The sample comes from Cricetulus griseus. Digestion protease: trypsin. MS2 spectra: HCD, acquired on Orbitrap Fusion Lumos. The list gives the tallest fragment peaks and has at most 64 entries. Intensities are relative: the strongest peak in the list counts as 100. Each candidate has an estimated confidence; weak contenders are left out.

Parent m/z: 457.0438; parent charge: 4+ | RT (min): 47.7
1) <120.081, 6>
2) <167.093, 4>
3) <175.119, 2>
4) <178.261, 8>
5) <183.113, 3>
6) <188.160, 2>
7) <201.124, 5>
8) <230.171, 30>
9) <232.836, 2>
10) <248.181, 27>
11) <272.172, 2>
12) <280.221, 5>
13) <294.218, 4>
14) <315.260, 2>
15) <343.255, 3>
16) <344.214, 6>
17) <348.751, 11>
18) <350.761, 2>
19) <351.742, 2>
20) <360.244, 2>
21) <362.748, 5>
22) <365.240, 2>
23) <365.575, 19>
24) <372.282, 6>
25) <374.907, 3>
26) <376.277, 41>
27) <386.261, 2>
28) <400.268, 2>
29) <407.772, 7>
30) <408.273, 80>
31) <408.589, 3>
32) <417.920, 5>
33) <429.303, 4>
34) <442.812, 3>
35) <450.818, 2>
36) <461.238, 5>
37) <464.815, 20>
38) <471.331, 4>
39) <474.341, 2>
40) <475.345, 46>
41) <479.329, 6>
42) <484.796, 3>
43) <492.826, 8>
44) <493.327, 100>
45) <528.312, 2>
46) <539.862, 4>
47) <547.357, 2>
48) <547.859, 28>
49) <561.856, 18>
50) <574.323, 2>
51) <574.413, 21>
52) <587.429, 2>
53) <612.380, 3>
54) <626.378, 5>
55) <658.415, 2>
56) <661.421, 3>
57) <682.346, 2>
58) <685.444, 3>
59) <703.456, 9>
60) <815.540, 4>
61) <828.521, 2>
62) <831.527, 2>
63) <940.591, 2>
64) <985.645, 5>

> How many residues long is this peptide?
10 residues in total.

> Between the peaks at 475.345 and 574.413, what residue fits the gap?
Gap 99.068: valine (V), residue mass 99.068.

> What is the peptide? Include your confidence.
(+229.16)-LK(+229.16)DIGHEVVK(+229.16)
Reliability: 0.99
Competing matches: n/a

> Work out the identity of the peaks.
376.277 y_1, 475.345 y_2, 574.413 y_3, 703.456 y_4, 343.255 b_1, 350.761 b_2(2+), 815.540 b_3, 408.273 b_3(2+), 464.815 b_4(2+), 985.645 b_5, 493.327 b_5(2+), 561.856 b_6(2+), 374.907 b_6(3+), 626.378 b_7(2+), 417.920 b_7(3+), 685.444 y_4-18, 315.260 a_1, 230.171 whole tag